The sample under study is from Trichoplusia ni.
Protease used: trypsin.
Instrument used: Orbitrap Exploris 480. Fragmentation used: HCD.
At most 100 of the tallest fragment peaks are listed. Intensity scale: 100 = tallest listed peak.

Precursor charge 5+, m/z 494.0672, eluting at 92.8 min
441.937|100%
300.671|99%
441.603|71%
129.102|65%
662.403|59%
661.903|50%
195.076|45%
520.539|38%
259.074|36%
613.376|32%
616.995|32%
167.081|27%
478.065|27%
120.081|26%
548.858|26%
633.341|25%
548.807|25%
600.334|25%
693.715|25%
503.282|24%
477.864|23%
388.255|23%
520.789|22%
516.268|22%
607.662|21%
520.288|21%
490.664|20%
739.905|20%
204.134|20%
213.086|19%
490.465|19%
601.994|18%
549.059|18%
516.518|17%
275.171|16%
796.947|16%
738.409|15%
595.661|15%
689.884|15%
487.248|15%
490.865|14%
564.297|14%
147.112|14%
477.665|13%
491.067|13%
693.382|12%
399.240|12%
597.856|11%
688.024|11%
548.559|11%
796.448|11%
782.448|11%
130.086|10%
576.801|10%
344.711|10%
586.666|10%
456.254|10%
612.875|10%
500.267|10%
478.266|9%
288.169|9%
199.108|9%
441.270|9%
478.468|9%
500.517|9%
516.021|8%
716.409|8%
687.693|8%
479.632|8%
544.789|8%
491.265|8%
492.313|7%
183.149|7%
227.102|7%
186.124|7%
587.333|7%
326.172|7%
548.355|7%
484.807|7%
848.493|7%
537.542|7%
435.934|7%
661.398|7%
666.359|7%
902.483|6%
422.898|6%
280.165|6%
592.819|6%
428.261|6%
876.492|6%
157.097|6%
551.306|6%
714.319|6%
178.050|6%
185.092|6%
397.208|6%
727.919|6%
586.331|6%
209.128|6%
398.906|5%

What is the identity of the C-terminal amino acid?
Lysine (K).

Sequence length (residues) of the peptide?
21 amino acid residues.

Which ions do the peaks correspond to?
mz,ion
147.112,y1 +K
204.134,y2 +G
275.171,y3 +A
388.255,y4 +L
503.282,y5 +D
600.334,y6 +P
300.671,y6^2+
576.801,y10^2+
633.341,y11^2+ +I
689.884,y12^2+ +L
738.409,y13^2+ +P
693.382,y18^3+
129.102,y1-H2O
130.086,y1-NH3
186.124,y2-H2O
259.074,b2-NH3
714.319,b6-NH3
487.248,b8-H2O^2+
490.465,precursor-H2O^5+
490.664,precursor-NH3^5+
326.172,int PDL
397.208,int PDLA
456.254,int LGER
120.081,imm(F)
490.865,precursor-NH3^5+ isotope
491.067,precursor-NH3^5+ 2nd isotope
491.265,precursor-NH3^5+ 3rd isotope
693.715,y18^3+ isotope

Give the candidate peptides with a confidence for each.
QM(ox)LGERLFPLIQRMHPDLAGK
Certainty: 0.99

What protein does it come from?
Polyadenylate-binding protein (LOC113496349, A0A7E5VT50), residues 544 to 564.

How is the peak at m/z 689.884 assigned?
The peak at m/z 689.884 belongs to y12^2+, i.e. the last 12 residues (LIQRMHPDLAGK), charge 2+.

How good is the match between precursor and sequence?
The calculated m/z equals 494.0680; accordingly, the error equals -1.6 ppm.

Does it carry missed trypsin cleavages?
n = 2; after R6 and R13.